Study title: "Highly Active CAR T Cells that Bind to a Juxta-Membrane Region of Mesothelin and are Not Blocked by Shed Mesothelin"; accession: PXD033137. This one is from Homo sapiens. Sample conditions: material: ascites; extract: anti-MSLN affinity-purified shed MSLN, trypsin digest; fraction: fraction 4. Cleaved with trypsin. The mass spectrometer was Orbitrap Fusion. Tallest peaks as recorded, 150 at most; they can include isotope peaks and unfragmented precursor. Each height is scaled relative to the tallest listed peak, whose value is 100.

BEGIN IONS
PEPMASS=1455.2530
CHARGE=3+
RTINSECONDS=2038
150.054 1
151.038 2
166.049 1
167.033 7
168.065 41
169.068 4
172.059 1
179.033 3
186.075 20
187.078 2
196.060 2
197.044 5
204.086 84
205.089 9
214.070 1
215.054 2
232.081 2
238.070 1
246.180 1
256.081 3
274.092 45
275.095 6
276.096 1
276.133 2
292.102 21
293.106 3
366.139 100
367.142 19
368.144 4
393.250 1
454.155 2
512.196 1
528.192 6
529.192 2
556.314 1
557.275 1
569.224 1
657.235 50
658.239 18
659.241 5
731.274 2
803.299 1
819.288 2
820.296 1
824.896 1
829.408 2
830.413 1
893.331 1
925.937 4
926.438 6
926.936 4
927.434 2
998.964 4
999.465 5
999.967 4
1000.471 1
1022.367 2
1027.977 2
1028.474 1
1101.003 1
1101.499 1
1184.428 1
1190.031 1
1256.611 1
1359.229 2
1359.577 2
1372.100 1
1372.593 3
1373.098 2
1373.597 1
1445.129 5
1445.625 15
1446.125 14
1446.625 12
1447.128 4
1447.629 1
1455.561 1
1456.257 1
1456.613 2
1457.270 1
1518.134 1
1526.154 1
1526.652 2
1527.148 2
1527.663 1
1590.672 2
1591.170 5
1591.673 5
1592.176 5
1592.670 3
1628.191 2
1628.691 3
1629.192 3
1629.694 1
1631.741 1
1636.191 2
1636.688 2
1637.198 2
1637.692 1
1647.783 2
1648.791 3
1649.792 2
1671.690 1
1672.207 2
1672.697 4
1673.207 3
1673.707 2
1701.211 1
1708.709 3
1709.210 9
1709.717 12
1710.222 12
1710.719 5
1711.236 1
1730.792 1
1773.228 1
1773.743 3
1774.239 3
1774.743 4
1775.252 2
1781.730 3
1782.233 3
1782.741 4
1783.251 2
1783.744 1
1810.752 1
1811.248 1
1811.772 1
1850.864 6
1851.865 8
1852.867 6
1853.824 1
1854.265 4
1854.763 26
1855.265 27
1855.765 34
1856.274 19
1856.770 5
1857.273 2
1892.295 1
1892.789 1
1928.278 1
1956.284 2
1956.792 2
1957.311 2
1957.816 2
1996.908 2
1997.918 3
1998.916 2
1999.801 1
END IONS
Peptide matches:
1) LAFQNMN[Glycan:HexNAc5Hex6Fuc1NeuAc2]GSEYFVK - very likely
Molecular formula: C179H279N25O97S
Theoretical neutral mass: 4362.7388 Da
Error: -0.4 ppm
Backbone bonds with an ion: 3 of 13
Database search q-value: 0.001
Source protein: Mesothelin (MSLN, Q13421)
Location: 490-503
Organism: Homo sapiens
Neutral mass: 4362.737 Da
Explained peaks: 393.250 y3 | 556.314 y4 | 829.408 y7 | 926.438 y8-NH3 | 1445.625 y12-H2O | 168.065 HexNAc-2H2O | 186.075 HexNAc-H2O | 204.086 HexNAc | 274.092 NeuAc-H2O | 292.102 NeuAc | 366.139 HexHexNAc | 512.196 HexHexNAcFuc | 528.192 Hex2HexNAc | 657.235 HexHexNAcNeuAc | 925.937 Y1^2 | 998.964 Y1+Fuc^2 | 1647.783 Y0 | 1850.864 Y1 | 1996.908 Y1+Fuc | 276.133 int FQ | 169.068 HexNAc-2H2O 13C | 187.078 HexNAc-H2O 13C | 205.089 HexNAc 13C | 275.095 NeuAc-H2O 13C | 276.096 NeuAc-H2O 13C2 | 293.106 NeuAc 13C | 367.142 HexHexNAc 13C | 368.144 HexHexNAc 13C2 | 529.192 Hex2HexNAc 13C | 658.239 HexHexNAcNeuAc 13C | 659.241 HexHexNAcNeuAc 13C2 | 830.413 y7 13C | 927.434 y8-NH3 13C | 999.465 Y1+Fuc^2 13C | 999.967 Y1+Fuc^2 13C2 | 1000.471 Y1+Fuc^2 13C3 | 1446.625 y12-H2O 13C | 1447.629 y12-H2O 13C2 | 1648.791 Y0 13C | 1649.792 Y0 13C2 | 1851.865 Y1 13C | 1852.867 Y1 13C2 | 1997.918 Y1+Fuc 13C | 1998.916 Y1+Fuc 13C2